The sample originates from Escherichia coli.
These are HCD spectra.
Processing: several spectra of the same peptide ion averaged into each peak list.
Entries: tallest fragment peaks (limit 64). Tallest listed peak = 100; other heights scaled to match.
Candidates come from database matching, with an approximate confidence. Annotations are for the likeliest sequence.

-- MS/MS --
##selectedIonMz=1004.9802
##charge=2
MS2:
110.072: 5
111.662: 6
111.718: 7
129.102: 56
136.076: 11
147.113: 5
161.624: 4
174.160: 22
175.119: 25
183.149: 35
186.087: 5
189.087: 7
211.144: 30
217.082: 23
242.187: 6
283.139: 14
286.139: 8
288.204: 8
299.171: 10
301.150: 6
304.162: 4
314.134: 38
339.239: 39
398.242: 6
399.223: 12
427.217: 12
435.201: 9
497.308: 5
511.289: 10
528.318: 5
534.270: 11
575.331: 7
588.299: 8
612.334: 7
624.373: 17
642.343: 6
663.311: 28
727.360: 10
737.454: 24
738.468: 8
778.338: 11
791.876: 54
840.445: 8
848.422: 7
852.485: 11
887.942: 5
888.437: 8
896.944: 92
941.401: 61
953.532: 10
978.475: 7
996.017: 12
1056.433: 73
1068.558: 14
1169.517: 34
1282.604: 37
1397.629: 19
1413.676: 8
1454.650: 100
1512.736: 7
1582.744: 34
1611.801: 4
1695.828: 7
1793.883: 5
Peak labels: 136.076: Imm-Y | 175.119: y1 | 183.149: int. PI-CO | 189.087: a2 | 211.144: int. PI | 217.082: b2 | 242.187: int. IK | 286.139: a3 | 301.150: int. KGD | 304.162: y2 | 314.134: b3 | 339.239: int. PIK | 399.223: a4 | 427.217: b4 | 435.201: y3 | 511.289: int. PIKGD | 534.270: y4 | 612.334: b6 | 624.373: int. PIKGDL | 663.311: y5 | 727.360: b7 | 778.338: y6 | 791.876: y13^2+ | 840.445: b8 | 848.422: y14^2+ | 887.942: y15-H2O^2+ | 888.437: y15-NH3^2+ | 896.944: y15^2+ | 941.401: y7 | 953.532: b9 | 1056.433: y8 | 1068.558: b10 | 1169.517: y9 | 1282.604: y10 | 1397.629: y11 | 1454.650: y12 | 1582.744: y13 | 1695.828: y14
Rank 1: SEPIKGDLLN(+0.98)YDEVMER (secure)
Mods: deamidation on N10 | Molecular formula: C86H137N21O32S | Monoisotopic mass: 2007.9459 Da | Explained intensity: 78% | Order not shown by the fragments: S1-E2